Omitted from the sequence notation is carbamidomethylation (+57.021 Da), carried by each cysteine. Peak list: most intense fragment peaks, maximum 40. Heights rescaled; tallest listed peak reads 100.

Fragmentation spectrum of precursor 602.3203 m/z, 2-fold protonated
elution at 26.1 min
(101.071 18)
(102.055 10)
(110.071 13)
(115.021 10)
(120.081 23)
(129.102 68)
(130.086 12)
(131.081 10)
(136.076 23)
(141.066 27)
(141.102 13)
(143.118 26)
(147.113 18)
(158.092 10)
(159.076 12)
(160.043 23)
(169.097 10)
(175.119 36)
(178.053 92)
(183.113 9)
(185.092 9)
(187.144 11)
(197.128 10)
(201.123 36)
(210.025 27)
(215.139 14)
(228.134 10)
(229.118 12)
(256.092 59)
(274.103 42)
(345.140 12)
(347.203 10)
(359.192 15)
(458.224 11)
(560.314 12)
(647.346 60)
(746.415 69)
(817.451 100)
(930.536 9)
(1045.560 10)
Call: GTDIAVSNVATR, 99%
Modifications: none | Calculated monoisotopic mass: 1202.6255 Da | Error: +0.4 ppm | Intensity explained: 52% | Bond coverage: 8 of 11 | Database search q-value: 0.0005 | Neutral mass: 1202.626 Da
Fragment ions:
a2 131.081
b2-H2O 141.066
y1-NH3 158.092
b2 159.076
y1 175.119
internal DI-CO 201.123
internal DI 229.118
b3-H2O 256.092
b3 274.103
y3 347.203
b5 458.224
y5 560.314
y6 647.346
y7 746.415
y8 817.451
y9 930.536
y10 1045.560

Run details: Sample source (organism): Macrostomum lignano. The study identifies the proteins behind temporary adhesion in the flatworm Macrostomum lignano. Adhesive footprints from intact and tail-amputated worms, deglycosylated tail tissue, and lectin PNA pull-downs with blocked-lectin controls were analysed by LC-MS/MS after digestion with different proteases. Conditions of this sample: strain: DV1; material: adhesive footprints. Digestion of the proteins employed trypsin. Fragmentation by HCD; spectra measured on Q Exactive.